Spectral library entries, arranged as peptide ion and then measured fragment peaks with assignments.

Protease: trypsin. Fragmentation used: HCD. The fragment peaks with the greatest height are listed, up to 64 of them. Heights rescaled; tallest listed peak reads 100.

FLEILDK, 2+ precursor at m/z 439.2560
102.055 : 2 [immonium E]; 103.054 : 1; 110.071 : 4; 120.081 : 100 [immonium F]; 129.102 : 9 [y1-18]; 130.086 : 6 [y1-17]; 136.076 : 27; 143.118 : 1; 147.044 : 5; 147.113 : 13 [y1]
156.077 : 2; 159.092 : 1; 175.119 : 2; 183.113 : 2; 185.165 : 1; 187.144 : 1; 188.071 : 3; 197.129 : 2; 199.181 : 1 [int IL-28]; 201.124 : 2 [int LD-28]
204.135 : 3; 205.098 : 1; 207.113 : 3; 215.139 : 11 [int LE-28]; 225.124 : 2 [int LE-18]; 226.118 : 2; 227.176 : 1 [int IL]; 227.276 : 3; 229.119 : 6 [int LD]; 233.165 : 34 [a2]
243.134 : 14 [int LE]; 244.129 : 3 [y2-18]; 261.160 : 7 [b2]; 262.140 : 20 [y2]; 275.172 : 4; 310.177 : 3; 317.219 : 1; 318.222 : 2; 338.208 : 2 [int LEI-18]; 342.203 : 2 [int ILD]
356.218 : 5 [int LEI]; 357.214 : 1 [y3-18]; 375.224 : 16 [y3]; 390.203 : 2 [b3]; 404.215 : 1; 434.252 : 1; 453.235 : 1; 471.244 : 1 [int EILD]; 488.308 : 9 [y4]; 547.336 : 2
548.340 : 2; 582.238 : 1; 599.341 : 8 [y5-18]; 617.351 : 19 [y5]; 635.400 : 1; 636.401 : 1; 646.407 : 2; 647.406 : 2; 648.410 : 2; 713.384 : 6 [b6-18]
730.435 : 11 [y6]; 761.433 : 1; 762.433 : 2; 763.436 : 5
Confidence: 0.99

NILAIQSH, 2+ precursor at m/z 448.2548
101.071 : 8 [immonium Q]; 102.055 : 3; 104.053 : 9; 110.071 : 29 [immonium H]; 112.087 : 4; 115.050 : 2; 115.087 : 5; 120.081 : 9; 129.102 : 5; 130.086 : 3
136.076 : 17; 141.102 : 9; 143.118 : 3; 147.113 : 4; 155.118 : 17; 156.077 : 35 [y1]; 157.134 : 7 [int LA-28]; 158.092 : 2; 175.090 : 3; 175.119 : 11
183.113 : 15; 185.129 : 6 [int LA]; 187.144 : 5; 193.097 : 2; 193.132 : 2; 198.088 : 3 [int QS-18]; 199.181 : 4; 200.139 : 100 [a2]; 209.104 : 3; 216.098 : 4 [int QS]
217.137 : 3; 225.099 : 8 [y2-18]; 227.280 : 2; 228.135 : 19 [b2]; 242.150 : 5 [int IQ]; 243.109 : 29 [y2]; 262.151 : 4; 298.213 : 3 [int ILA]; 308.197 : 2; 313.187 : 3 [int AIQ]
329.182 : 2 [int IQS]; 336.131 : 2; 341.219 : 4 [b3]; 342.678 : 2; 353.157 : 8 [y3-18]; 354.141 : 13 [y3-17]; 371.168 : 10 [y3]; 382.209 : 2; 385.256 : 6; 400.219 : 3 [int AIQS]
466.243 : 2 [y4-18]; 479.194 : 2; 484.252 : 9 [y4]; 486.303 : 3; 513.305 : 2; 555.289 : 14 [y5]; 564.288 : 2; 650.360 : 2 [y6-18]; 668.373 : 15 [y6]; 693.333 : 3
704.354 : 4; 764.369 : 4; 873.452 : 2; 889.468 : 2
Confidence: 0.99